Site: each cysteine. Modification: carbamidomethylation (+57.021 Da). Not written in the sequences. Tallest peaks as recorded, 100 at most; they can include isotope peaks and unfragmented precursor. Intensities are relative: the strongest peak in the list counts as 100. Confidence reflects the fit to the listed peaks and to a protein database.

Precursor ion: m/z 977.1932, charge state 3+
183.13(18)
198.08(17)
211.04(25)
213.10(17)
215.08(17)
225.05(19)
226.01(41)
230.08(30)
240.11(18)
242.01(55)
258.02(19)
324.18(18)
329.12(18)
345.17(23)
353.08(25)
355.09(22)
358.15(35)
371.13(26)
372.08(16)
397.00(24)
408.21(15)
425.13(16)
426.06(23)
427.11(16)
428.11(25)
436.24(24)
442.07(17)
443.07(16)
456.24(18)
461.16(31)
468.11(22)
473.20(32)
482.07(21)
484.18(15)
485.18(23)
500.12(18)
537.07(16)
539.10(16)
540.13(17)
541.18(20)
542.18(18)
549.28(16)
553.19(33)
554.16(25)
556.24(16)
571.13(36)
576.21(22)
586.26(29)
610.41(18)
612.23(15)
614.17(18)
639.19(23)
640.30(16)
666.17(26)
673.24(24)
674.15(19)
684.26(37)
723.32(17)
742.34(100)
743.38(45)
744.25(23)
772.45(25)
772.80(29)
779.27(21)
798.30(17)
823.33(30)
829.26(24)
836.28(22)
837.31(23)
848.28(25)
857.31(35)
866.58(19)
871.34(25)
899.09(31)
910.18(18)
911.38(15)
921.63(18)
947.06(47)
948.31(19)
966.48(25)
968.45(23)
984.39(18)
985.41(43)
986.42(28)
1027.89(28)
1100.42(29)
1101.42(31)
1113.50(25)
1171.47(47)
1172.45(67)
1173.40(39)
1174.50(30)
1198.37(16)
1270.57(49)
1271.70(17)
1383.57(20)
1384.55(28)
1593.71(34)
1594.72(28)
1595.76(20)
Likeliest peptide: ELQEAIADLQPQPILVADQDGVIQVAR (confidence 0.99)
Mods: none
Chemical formula: C128H213N35O43
Calculated monoisotopic mass: 2928.5557 Da
Intensity explained: 35%
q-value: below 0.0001
Residues the ladder does not order: E1-Q3, A7-Q10, P11-Q12, P13-I14, G21-V22, V25-R27
Peak labels: 215.08 [a2], 225.05 [b2-18], 345.17 [y3], 353.08 [b3-18], 371.13 [b3], 473.20 [y4], 482.07 [b4-18], 500.12 [b4], 553.19 [b5-18], 571.13 [b5], 586.26 [y5], 684.26 [b6], 742.34 [y7], 743.38 [y7 M+1], 857.31 [y8], 910.18 [y17^2+], 985.41 [y9], 986.42 [y9 M+1], 1027.89 [b19-18^2+], 1100.42 [y10], 1171.47 [y11], 1172.45 [b22^2+], 1270.57 [y12], 1271.70 [y12 M+1], 1383.57 [y13], 1593.71 [y15], 1594.72 [y15 M+1]

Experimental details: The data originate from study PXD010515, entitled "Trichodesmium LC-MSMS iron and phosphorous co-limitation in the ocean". Derived from Trichodesmium erythraeum IMS101. Conditions of this sample: strain: IMS101. Protease used: trypsin. Spectra were acquired on Orbitrap Fusion. Low-resolution MS/MS; allow 0.5 m/z on fragment masses.